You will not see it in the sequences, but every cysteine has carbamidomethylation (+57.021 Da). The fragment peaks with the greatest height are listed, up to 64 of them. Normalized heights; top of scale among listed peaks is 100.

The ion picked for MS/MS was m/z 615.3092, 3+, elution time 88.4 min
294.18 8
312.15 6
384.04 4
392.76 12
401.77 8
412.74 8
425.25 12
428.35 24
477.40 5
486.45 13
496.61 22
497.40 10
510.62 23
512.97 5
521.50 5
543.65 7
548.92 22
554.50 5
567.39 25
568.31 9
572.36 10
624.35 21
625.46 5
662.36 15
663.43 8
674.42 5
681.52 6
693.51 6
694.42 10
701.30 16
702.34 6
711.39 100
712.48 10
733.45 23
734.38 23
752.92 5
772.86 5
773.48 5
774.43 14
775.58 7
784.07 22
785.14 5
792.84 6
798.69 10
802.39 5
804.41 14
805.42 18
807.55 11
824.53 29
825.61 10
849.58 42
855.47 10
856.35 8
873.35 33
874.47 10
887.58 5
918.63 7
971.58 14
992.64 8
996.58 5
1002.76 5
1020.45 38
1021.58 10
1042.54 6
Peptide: TEEQNVTAFLSNSYIK
Reliability: 0.99
Mods: none; Elemental formula: C81H126N20O29; Monoisotopic mass: 1842.9000 Da; Precursor error: +3.1 ppm; Intensity explained: 57%; Backbone bonds with an ion: 9 of 15; Protein match: Membrane protein P80 (mhp363, Q600U1); Protein positions: 279-294; Residues whose order the peaks leave open: T1-E2, E3-V6, N12-Y14
Interpreted peaks: 624.35 y5, 711.39 y6, 824.53 y7, 412.74 y7++, 971.58 y8, 486.45 y8++, 1042.54 y9, 572.36 y10++, 807.55 y14++, 701.30 b6, 802.39 b7, 873.35 b8, 1020.45 b9, 510.62 b9++, 567.39 b10++, 792.84 b14++, 849.58 b15++, 428.35 b8-H2O++, 784.07 b14-H2O++, 625.46 y5 M+1, 712.48 y6 M+1, 825.61 y7 M+1, 874.47 b8 M+1, 1021.58 b9 M+1

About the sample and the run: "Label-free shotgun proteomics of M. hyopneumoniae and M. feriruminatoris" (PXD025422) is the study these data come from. The study covers Mesomycoplasma hyopneumoniae 232 and Mycoplasma feriruminatoris. The sample: strain: 232; material: cells; medium: Hayflick medium without glucose with 0.5% sodium pyruvate; time: 48 h growth. The protein sample was treated with trypsin for digestion. Mass spectrometer LTQ Orbitrap Velos, fragmentation CID. Low-resolution MS/MS; allow 0.5 m/z on fragment masses.